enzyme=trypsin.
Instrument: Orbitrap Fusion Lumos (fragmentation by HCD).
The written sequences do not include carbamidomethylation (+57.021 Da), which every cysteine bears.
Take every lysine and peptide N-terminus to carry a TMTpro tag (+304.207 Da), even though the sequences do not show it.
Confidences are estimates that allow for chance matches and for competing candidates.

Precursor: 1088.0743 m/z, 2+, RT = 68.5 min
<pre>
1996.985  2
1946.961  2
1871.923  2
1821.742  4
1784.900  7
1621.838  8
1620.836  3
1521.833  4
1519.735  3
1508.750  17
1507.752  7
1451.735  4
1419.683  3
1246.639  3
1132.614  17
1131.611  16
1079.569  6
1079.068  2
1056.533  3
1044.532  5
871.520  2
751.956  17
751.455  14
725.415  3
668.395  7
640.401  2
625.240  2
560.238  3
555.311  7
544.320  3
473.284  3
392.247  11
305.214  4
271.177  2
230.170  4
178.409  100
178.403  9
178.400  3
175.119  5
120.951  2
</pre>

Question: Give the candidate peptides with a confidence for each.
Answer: SYLGGFDSSSNVLAGQLR, probability 99%

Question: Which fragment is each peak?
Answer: 175.119: y1; 271.177: y2-NH3; 305.214: tag ion; 392.247: b1; 473.284: y4; 544.320: y5; 555.311: b2; 640.401: a3; 668.395: b3; 725.415: b4; 1044.532: b7; 1079.068: p-H2O++; 1079.569: p-NH3++; 1131.611: y11; 1132.614: y11 iso1; 1246.639: y12; 1419.683: b11; 1507.752: y15; 1620.836: y16

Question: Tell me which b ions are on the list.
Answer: b1, b2, b3, b4, b7 and b11.